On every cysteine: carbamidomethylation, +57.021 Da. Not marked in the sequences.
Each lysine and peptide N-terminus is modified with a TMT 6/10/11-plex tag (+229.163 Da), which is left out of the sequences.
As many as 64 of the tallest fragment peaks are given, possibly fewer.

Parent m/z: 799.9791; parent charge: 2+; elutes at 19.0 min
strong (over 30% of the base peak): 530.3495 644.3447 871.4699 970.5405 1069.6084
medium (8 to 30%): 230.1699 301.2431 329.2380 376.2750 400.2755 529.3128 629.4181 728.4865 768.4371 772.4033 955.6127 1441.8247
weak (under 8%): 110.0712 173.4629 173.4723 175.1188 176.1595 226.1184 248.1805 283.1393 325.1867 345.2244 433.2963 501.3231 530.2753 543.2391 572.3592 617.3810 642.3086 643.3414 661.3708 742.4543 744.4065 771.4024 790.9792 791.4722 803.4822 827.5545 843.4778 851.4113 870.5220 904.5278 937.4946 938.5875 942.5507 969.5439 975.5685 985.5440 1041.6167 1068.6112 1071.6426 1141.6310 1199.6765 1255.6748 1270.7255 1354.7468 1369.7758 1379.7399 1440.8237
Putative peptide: VAEDQVVVPGK
ID confidence: confident, 99%
Other candidates: none
Observed mass: 1597.944 Da
Stretches of unproven order: none
Marked peaks: 230.1699 [tag ion]; 301.2431 [a1]; 329.2380 [b1]; 376.2750 [y1]; 400.2755 [b2]; 433.2963 [y2]; 501.3231 [a3]; 529.3128 [b3]; 530.3495 [y3]; 629.4181 [y4]; 644.3447 [b4]; 728.4865 [y5]; 744.4065 [a5]; 772.4033 [b5]; 790.9792 [precursor-H2O^2]; 791.4722 [precursor-NH3^2]; 827.5545 [y6]; 843.4778 [a6]; 871.4699 [b6]; 938.5875 [y7-NH3]; 942.5507 [a7]; 955.6127 [y7]; 970.5405 [b7]; 1041.6167 [a8]; 1069.6084 [b8]; 1199.6765 [y9]; 1270.7255 [y10]

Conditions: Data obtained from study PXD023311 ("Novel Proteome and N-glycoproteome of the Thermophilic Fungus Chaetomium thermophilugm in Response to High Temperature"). Organism(s): Thermochaetoides thermophila. Protein digestion was performed with trypsin. Instrument: Q Exactive Plus, HCD.